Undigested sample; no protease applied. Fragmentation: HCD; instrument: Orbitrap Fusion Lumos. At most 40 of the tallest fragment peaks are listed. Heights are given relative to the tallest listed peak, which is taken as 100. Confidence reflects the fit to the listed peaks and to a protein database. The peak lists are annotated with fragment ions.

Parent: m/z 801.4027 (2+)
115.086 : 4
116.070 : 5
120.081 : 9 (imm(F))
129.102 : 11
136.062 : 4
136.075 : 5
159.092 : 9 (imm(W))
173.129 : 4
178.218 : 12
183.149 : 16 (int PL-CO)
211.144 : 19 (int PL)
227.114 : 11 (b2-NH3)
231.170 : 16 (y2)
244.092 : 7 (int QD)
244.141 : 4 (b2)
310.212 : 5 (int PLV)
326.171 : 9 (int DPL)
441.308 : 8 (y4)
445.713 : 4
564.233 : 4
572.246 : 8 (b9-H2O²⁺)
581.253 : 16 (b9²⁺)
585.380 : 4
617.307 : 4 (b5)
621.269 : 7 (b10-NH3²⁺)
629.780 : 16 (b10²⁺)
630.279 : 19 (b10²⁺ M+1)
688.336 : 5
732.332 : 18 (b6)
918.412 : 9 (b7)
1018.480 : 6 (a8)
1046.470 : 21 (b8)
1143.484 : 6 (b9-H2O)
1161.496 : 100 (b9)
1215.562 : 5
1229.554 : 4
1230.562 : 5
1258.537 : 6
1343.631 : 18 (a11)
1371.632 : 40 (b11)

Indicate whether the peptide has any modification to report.
No, nothing to report.

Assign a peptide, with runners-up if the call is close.
SRPEFDWQDPLVL
Assignment confidence: confident, 99%
Could also be: none

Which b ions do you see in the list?
b2, b5, b6, b7, b8, b9, b10 and b11.

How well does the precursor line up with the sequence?
Taking 801.4016 as the calculated m/z, the error equals +1.4 ppm.

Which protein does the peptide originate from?
Glutaryl-CoA dehydrogenase, mitochondrial (GCDH, Q92947), residues 44 to 56.